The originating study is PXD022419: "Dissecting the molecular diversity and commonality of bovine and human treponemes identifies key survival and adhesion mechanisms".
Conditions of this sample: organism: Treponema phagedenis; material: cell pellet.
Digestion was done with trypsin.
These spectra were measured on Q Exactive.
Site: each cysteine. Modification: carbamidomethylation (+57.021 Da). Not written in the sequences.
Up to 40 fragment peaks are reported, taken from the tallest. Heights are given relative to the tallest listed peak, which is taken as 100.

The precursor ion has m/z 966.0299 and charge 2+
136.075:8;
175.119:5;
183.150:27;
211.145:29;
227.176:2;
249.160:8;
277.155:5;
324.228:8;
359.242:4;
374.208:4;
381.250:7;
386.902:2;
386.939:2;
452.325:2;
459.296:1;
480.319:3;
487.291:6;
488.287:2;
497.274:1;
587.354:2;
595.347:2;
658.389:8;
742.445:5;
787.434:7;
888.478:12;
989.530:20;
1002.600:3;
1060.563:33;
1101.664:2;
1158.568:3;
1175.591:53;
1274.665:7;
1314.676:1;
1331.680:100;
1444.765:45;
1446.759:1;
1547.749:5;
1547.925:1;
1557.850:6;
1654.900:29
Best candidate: YIPIIGVDATTEAVEAIR
Match probability: 99%
Molecular formula: C87H143N21O28 | Error: +2.1 ppm | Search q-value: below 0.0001 | From protein: D-galactose/methyl-galactoside binding periplasmic protein MglB (mglB, A0A0B7GP39) | Position in protein: 255-272 | Neutral mass: 1930.045 Da
Ion assignments:
136.075:8 [imm Y];
175.119:5 [y_1];
183.150:27 [int(IP-CO)];
211.145:29 [int(IP)];
227.176:2 [int(II)];
249.160:8 [a_2];
277.155:5 [b_2];
324.228:8 [int(IPI)];
359.242:4 [y_3];
374.208:4 [b_3];
381.250:7 [int(PIIG)];
386.902:2 [?];
386.939:2 [?];
452.325:2 [?];
459.296:1 [a_4];
480.319:3 [int(PIIGV)];
487.291:6 [b_4];
488.287:2 [y_4];
497.274:1 [?];
587.354:2 [y_5];
595.347:2 [int(PIIGVD)];
658.389:8 [y_6];
742.445:5 [?];
787.434:7 [y_7];
888.478:12 [y_8];
989.530:20 [y_9];
1002.600:3 [?];
1060.563:33 [y_10];
1101.664:2 [?];
1158.568:3 [y_11-NH3];
1175.591:53 [y_11];
1274.665:7 [y_12];
1314.676:1 [?];
1331.680:100 [y_13];
1444.765:45 [y_14];
1446.759:1 [?];
1547.749:5 [?];
1547.925:1 [?];
1557.850:6 [y_15];
1654.900:29 [y_16]